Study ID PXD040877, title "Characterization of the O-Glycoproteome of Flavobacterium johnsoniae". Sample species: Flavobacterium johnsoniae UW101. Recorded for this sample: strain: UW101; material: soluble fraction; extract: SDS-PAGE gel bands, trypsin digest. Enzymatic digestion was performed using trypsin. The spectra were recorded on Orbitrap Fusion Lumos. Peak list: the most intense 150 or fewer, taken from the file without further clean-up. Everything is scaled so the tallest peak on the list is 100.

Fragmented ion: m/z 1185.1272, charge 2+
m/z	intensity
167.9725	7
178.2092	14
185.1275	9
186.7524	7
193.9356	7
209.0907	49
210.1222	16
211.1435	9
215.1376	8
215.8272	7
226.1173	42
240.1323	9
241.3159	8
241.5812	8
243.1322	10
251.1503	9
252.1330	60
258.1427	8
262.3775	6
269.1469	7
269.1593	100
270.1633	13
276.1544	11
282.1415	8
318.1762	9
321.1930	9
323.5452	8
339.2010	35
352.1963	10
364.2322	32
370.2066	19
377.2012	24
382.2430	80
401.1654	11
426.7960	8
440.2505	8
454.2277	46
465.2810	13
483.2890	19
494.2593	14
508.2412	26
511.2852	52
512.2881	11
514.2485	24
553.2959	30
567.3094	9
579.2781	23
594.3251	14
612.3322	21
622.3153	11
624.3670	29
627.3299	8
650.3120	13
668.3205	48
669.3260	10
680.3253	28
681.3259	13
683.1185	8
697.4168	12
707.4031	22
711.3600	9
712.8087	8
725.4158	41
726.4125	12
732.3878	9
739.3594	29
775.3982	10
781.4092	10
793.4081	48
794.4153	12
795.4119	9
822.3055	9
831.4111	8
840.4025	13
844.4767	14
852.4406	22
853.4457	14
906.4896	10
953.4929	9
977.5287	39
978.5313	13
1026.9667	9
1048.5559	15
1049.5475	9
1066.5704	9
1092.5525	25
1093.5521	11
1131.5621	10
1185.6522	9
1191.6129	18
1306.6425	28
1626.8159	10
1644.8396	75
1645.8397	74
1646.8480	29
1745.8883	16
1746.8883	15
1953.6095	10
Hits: {"(+26.02)-NKIELTPQIDVDAILTAMTEK": "good, 85%", "other": "speculative, 15%"}
Modifications: an acetaldehyde adduct on the N-terminus
Theoretical neutral mass: 2368.2560 Da
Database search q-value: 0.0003
From protein: Phosphomannomutase (Fjoh_4504, A5FBA9)
Location: 381-401
Measured neutral mass: 2368.240 Da
Order taken from the database: N1-K2, P7-I9, E20-K21
Explained peaks: 269.1593 [b2], 382.2430 [b3], 1644.8396 [y15], 1645.8397 [y15 isotope], 252.1330 [b2-17], 511.2852 [b4], 668.3205 [int. PQIDVD], 793.4081 [y7], 454.2277 [int. PQID], 226.1173 [int. PQ], 725.4158 [b6], 977.5287 [y9], 339.2010 [int. PQI], 364.2322 [b3-18], 553.2959 [int. PQIDV], 624.3670 [b5], 1646.8480 [y15 2nd isotope], 680.3253 [y6], 1306.6425 [y12], 508.2412 [y4], 1092.5525 [y10], 377.2012 [y3], 579.2781 [y5], 707.4031 [b6-18], 483.2890 [a4], 1191.6129 [y11], 1745.8883 [y16], 1746.8883 [y16 isotope], 494.2593 [b4-17], 978.5313 [y9 isotope], 270.1633 [b2 isotope], 681.3259 [y6 isotope], 726.4125 [b6 isotope], 697.4168 [a6], 794.4153 [y7 isotope], 1093.5521 [y10 isotope], 512.2881 [b4 isotope], 401.1654 [int. DVDA], 276.1544 [y2], 243.1322 [int. IE], 906.4896 [y8], 669.3260 [int. PQIDVD isotope], 775.3982 [y7-18], 185.1275 [int. AI], 732.3878 [b13^2+], 795.4119 [y7 2nd isotope], 251.1503 [b2-18], 215.1376 [int. LT], 258.1427 [y2-18], 440.2505 [int. LTPQ]